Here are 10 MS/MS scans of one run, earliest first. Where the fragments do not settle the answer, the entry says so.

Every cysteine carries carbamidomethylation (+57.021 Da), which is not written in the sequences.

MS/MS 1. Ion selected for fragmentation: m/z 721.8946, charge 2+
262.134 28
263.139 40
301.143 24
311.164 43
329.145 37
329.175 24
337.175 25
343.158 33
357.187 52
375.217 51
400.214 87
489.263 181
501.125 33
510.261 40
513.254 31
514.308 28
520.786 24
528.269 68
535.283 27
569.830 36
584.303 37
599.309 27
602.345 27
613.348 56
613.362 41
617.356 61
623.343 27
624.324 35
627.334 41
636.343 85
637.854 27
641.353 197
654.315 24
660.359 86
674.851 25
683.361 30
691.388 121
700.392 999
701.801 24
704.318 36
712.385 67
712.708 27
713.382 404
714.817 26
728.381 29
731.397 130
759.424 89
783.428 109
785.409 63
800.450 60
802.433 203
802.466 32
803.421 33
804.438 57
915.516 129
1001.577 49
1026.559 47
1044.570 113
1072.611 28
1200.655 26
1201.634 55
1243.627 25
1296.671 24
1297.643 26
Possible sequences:
1. KAEAQIAAK[+43.0058]NLDK, fairly confident
Elemental formula: C61H107N19O21
Intensity explained: 45%
Cleavages seen: 10 of 12
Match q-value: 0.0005
Stretches of unproven order: K1-E3
Fragment annotation:
* 262.134 = y2
* 375.217 = y3
* 489.263 = y4
* 660.359 = y5
* 731.397 = y6
* 802.433 = y7
* 915.516 = y8
* 329.175 = b3
* 400.214 = b4
* 528.269 = b5
* 641.353 = b6
* 712.385 = b7
* 783.428 = b8
* 1296.671 = b12
* 785.409 = y7-NH3
* 1026.559 = y9-NH3
* 1297.643 = y12-NH3
* 311.164 = b3-H2O
* 510.261 = b5-H2O
* 623.343 = b6-H2O
* 624.324 = b6-NH3
* 613.362 = a6
* 713.382 = p-NH3++
* 343.158 = internal NLD

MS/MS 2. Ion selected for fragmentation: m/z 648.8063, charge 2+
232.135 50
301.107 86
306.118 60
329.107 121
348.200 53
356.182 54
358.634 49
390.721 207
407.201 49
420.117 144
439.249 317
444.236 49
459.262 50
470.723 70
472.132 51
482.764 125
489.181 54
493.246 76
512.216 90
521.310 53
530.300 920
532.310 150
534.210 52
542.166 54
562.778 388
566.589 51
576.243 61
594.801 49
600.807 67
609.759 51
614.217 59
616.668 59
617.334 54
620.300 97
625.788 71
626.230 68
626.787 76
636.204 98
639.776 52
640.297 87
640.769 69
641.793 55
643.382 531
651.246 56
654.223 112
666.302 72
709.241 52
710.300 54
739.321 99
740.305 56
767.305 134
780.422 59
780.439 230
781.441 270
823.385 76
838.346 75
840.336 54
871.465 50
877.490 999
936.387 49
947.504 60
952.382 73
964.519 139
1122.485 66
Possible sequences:
1. GDCSPHIANIGR, confident
Elemental formula: C52H85N19O18S
Intensity explained: 60%
Cleavages seen: 10 of 11
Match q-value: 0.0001
Termini: one end was not made by the enzyme
Stretches of unproven order: G1-D2
Fragment annotation:
* 232.135 = y2
* 459.262 = y4
* 530.300 = y5
* 643.382 = y6
* 780.439 = y7
* 390.721 = y7++
* 877.490 = y8
* 439.249 = y8++
* 964.519 = y9
* 482.764 = y9++
* 562.778 = y10++
* 420.117 = b4
* 654.223 = b6
* 767.305 = b7
* 838.346 = b8
* 952.382 = b9
* 1122.485 = b11
* 626.230 = a6
* 348.200 = internal PHI

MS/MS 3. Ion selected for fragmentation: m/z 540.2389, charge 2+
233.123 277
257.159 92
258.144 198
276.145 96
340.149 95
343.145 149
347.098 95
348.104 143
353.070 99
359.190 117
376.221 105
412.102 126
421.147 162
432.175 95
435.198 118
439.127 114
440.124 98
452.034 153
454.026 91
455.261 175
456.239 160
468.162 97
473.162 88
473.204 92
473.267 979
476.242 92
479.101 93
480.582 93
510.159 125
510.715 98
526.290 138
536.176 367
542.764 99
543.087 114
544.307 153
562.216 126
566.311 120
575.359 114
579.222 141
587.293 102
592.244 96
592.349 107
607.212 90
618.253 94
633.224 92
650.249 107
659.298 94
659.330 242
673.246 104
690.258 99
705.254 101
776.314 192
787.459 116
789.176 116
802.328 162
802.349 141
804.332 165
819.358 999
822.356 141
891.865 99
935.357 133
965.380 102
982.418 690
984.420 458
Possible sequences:
1. PYCDAPTQK, confident
Elemental formula: C46H70N12O16S
Intensity explained: 51%
Cleavages seen: 5 of 8
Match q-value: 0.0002
Termini: one end was not made by the enzyme
Stretches of unproven order: P6-K9
Fragment annotation:
* 473.267 = y4
* 544.307 = y5
* 659.330 = y6
* 819.358 = y7
* 982.418 = y8
* 421.147 = b3
* 536.176 = b4
* 607.212 = b5
* 257.159 = y2-H2O
* 258.144 = y2-NH3
* 359.190 = y3-NH3
* 455.261 = y4-H2O
* 456.239 = y4-NH3
* 526.290 = y5-H2O
* 802.328 = y7-NH3
* 233.123 = a2
* 579.222 = a5
* 347.098 = internal CDA
* 439.127 = internal YCD
* 510.159 = internal YCDA

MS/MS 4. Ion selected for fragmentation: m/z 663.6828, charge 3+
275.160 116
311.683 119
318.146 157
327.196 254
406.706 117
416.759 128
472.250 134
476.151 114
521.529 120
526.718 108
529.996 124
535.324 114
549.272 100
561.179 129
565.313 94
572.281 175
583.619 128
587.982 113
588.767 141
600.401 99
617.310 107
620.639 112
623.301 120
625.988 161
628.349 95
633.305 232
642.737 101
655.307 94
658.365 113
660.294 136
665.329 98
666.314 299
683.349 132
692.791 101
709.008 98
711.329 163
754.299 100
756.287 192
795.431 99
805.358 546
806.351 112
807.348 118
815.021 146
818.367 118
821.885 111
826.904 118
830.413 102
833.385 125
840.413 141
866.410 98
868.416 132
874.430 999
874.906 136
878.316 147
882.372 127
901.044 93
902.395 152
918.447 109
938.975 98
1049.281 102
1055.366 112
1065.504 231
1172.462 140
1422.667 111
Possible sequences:
1. LKPTKPMQFLGDEETVR, fairly confident
Elemental formula: C88H145N23O27S
Intensity explained: 31%
Cleavages seen: 7 of 16
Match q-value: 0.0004
Termini: one end was not made by the enzyme
Stretches of unproven order: P3-K5, P6-Q8, G11-D12, E13-R17
Fragment annotation:
* 633.305 = y5
* 805.358 = y7
* 918.447 = y8
* 1065.504 = y9
* 711.329 = y12++
* 874.430 = y15++
* 625.988 = y16+++
* 588.767 = y10-NH3++
* 327.196 = internal KPT
* 683.349 = internal PTKPMQ

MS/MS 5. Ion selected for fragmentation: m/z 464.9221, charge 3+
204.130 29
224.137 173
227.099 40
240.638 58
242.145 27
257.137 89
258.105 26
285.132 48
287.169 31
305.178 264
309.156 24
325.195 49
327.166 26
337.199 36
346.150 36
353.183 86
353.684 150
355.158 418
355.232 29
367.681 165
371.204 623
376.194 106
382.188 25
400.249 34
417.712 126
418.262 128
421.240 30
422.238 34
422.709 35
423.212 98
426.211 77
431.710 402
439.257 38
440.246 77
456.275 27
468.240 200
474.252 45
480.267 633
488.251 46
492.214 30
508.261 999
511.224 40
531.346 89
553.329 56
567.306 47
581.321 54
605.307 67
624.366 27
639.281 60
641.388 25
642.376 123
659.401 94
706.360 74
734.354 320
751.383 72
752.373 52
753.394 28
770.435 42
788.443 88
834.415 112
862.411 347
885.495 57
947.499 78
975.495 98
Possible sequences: unassigned

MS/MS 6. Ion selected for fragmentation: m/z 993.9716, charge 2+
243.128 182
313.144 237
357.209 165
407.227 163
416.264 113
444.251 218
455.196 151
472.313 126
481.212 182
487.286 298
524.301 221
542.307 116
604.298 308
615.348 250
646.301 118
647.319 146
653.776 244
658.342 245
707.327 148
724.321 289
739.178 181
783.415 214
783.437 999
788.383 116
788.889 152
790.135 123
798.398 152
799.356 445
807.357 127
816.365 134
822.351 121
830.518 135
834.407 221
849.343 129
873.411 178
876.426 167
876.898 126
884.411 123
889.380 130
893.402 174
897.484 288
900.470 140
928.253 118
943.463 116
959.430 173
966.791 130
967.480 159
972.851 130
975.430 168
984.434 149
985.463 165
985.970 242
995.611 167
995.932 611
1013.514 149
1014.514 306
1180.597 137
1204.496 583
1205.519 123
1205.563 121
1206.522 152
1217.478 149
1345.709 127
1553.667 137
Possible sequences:
1. EILSVDCSAN[+0.9840]NPAQAQLR, leaning
2. EILSVDCSANN[+0.9840]PAQAQLR, doubtful
Fragment annotation (best match):
* 487.286 = y4
* 615.348 = y5
* 783.437 = y7
* 897.484 = y8
* 816.365 = y15++
* 243.128 = b2
* 542.307 = b5
* 975.430 = b9
* 1204.496 = b11
* 807.357 = y15-H2O++
* 524.301 = b5-H2O
* 799.356 = b7-H2O
* 1553.667 = b15-H2O
* 985.463 = p-NH3++
* 985.970 = p-NH3++ M+1

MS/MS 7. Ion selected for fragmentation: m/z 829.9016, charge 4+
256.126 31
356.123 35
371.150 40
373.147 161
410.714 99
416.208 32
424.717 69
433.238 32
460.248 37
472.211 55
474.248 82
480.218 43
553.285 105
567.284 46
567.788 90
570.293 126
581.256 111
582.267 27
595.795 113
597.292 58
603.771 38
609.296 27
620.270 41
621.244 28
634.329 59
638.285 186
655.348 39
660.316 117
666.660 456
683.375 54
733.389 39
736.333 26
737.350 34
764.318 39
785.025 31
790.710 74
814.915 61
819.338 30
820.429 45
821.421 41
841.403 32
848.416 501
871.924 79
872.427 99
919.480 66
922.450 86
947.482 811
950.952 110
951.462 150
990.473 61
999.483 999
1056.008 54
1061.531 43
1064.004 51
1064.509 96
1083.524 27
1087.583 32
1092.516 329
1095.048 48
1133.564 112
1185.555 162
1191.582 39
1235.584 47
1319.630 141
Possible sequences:
1. VDHQTGPIVWGEPGTN[+0.9840]GQHAFYQLIHQGTK, tentative
2. VDHQTGPIVWGEPGTNGQ[+0.9840]HAFYQLIHQGTK, doubtful
Fragment annotation (best match):
* 433.238 = y4
* 570.293 = y5
* 683.375 = y6
* 1087.583 = y9
* 871.924 = y15++
* 922.450 = y16++
* 950.952 = y17++
* 999.483 = y18++
* 666.660 = y18+++
* 1064.004 = y19++
* 1092.516 = y20++
* 1185.555 = y21++
* 790.710 = y21+++
* 480.218 = b4
* 581.256 = b5
* 638.285 = b6
* 848.416 = b8
* 424.717 = b8++
* 947.482 = b9
* 474.248 = b9++
* 1133.564 = b10
* 567.284 = b10++
* 595.795 = b11++
* 1319.630 = b12
* 660.316 = b12++
* 737.350 = b14++
* 416.208 = y4-NH3
* 990.473 = y18-H2O++
* 1083.524 = y20-H2O++
* 620.270 = b6-H2O
* 256.126 = internal TGP
* 371.150 = internal PGTN[+0.9840]
* 373.147 = internal WGE
* 472.211 = internal VWGE
* 872.427 = y15++ M+1
* 951.462 = y17++ M+1
* 1064.509 = y19++ M+1

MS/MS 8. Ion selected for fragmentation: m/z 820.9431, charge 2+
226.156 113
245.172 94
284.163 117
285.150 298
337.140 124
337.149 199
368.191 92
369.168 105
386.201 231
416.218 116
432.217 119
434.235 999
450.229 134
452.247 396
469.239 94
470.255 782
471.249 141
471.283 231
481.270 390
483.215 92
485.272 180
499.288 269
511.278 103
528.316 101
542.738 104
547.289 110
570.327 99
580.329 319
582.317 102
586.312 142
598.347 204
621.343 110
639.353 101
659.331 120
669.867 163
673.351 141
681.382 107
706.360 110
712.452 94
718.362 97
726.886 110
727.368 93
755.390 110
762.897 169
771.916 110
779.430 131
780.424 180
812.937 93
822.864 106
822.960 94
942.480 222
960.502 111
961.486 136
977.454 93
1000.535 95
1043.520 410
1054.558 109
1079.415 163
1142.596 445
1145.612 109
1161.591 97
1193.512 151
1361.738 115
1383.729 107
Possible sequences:
1. GINTLVTYD[-18.0106]LVPEPK, doubtful
2. GINTLVTYDLVPE[-18.0106]PK, doubtful
Fragment annotation (best match):
* 470.255 = y4
* 779.430 = y7
* 942.480 = y8
* 1043.520 = y9
* 1142.596 = y10
* 285.150 = b3
* 386.201 = b4
* 499.288 = b5
* 598.347 = b6
* 452.247 = y4-H2O
* 669.867 = y12-H2O++
* 726.886 = y13-H2O++
* 727.368 = y13-NH3++
* 368.191 = b4-H2O
* 369.168 = b4-NH3
* 481.270 = b5-H2O
* 580.329 = b6-H2O
* 681.382 = b7-H2O
* 1054.558 = b10-H2O

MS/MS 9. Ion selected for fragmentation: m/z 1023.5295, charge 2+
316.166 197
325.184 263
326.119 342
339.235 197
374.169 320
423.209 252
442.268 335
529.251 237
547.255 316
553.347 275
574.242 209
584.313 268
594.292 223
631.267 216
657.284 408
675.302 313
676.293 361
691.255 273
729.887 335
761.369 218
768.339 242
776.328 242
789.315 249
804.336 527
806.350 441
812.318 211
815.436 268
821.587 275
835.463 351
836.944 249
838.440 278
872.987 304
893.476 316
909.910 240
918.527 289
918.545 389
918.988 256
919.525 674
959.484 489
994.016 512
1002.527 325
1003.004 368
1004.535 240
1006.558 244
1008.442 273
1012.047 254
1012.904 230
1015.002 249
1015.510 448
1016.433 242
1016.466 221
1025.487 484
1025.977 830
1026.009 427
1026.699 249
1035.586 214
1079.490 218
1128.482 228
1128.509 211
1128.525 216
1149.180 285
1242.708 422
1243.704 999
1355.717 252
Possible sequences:
1. MEIATEEPLNPIK[+43.0058]QYVK, doubtful
2. MEIATEEPLNPIKQYVK[+43.0058], doubtful
Fragment annotation (best match):
* 918.545 = y7
* 1242.708 = y10
* 836.944 = y14++
* 893.476 = y15++
* 374.169 = b3
* 675.302 = b6
* 804.336 = b7
* 1128.525 = b10
* 657.284 = b6-H2O
* 1015.002 = p-NH3++
* 1015.510 = p-NH3++ M+1

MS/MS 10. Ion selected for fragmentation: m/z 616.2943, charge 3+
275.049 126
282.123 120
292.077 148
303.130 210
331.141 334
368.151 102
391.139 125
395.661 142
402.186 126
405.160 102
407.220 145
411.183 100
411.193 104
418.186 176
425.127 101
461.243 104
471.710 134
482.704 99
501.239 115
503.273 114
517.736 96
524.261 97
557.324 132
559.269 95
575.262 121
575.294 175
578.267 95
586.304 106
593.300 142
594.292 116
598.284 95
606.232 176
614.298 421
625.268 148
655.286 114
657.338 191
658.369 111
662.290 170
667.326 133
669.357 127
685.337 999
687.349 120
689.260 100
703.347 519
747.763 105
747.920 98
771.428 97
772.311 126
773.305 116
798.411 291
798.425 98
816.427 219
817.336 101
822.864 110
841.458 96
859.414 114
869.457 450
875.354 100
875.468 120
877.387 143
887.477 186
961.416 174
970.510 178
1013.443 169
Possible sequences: unassigned

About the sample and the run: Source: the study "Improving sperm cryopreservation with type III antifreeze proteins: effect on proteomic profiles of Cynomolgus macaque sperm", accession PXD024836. The study asks how antifreeze protein III (AFP III) protects cynomolgus macaque sperm during cryopreservation. Sperm proteomes of three groups were compared: fresh sperm, sperm frozen-thawed without AFP III, and sperm frozen-thawed with 0.1 µg/ml AFP III. Washed sperm were sonicated in lysis buffer, and protein was quantified by BCA and digested with trypsin. Peptides were separated on a 25 cm C18 column with a nanoElute UHPLC and analysed label-free on a timsTOF Pro in PASEF mode. The sample: organism: Macaca fascicularis; material: sperm. Peptides were produced with trypsin as the protease. Recorded on timsTOF Pro.